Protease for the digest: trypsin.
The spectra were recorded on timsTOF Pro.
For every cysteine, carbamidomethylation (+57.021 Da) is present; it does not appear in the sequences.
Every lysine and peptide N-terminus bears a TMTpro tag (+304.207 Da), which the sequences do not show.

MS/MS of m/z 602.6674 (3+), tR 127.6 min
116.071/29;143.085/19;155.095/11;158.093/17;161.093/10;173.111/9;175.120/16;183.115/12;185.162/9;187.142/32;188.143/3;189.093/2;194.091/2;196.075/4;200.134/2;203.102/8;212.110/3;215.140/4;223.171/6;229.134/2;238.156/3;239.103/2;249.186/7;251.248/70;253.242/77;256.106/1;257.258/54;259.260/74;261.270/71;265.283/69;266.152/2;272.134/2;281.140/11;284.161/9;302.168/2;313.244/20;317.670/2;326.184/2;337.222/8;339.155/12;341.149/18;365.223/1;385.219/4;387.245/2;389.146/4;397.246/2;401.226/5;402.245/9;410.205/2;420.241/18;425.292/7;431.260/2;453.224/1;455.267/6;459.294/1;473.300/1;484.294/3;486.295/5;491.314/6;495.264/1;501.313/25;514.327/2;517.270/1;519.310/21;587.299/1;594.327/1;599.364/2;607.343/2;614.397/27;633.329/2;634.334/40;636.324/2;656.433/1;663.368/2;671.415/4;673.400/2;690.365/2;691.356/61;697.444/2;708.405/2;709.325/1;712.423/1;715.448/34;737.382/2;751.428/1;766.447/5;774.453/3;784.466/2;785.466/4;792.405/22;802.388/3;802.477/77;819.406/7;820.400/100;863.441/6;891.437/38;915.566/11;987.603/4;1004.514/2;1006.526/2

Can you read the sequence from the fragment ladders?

Neutral precursor mass: 1804.980 Da, from m/z 602.6674 at charge 3+.

y-ion series, C-terminus onward, starting at 19.018 (water plus a proton):
y1 175.120: +156.102 = R
y3 402.245: +227.125 = possibly A + R, or L/I + N, or Q + V
y4 501.313: +99.068 = V
y5 614.397: +113.084 = L/I
y6 715.448: +101.051 = T
y7 802.477: +87.029 = S
y8 915.566: +113.089 = L/I
Delta mass, final y ion to intact peptide (MH+): 890.42 = unidentified residues

With a proton (1.007) as the starting point, the b ladder from the N-terminus reads:
b1 420.241: +419.234 = D with the terminal +304.21
b2 519.310: +99.069 = V
b3 634.334: +115.024 = D
b4 691.356: +57.022 = G
b5 820.400: +129.044 = E
b6 891.437: +71.037 = A
b7 1004.514: +113.077 = L/I

Combined: DVDGEALSTLV[227.125 Da]R. These steps give only the mass of each gap. L is written for L/I.

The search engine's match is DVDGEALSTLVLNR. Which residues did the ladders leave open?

LN weighs 227.127, for the gap of 227.125.
Whole peptide: calculated 1804.986 Da, measured 1804.980.

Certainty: 99%
Labelled peaks: y1 at 175.120, y3 at 402.245, y4 at 501.313, y5 at 614.397, y6 at 715.448, y7 at 802.477, y8 at 915.566, b1 at 420.241, b2 at 519.310, b3 at 634.334, b4 at 691.356, b5 at 820.400, b6 at 891.437, b7 at 1004.514, y1-NH3 at 158.093, y2-NH3 at 272.134, y3-NH3 at 385.219, y7-H2O at 784.466, b5-H2O at 802.388, a2 at 491.314, a5 at 792.405, a6 at 863.441, internal LST-H2O at 284.161, internal LST at 302.168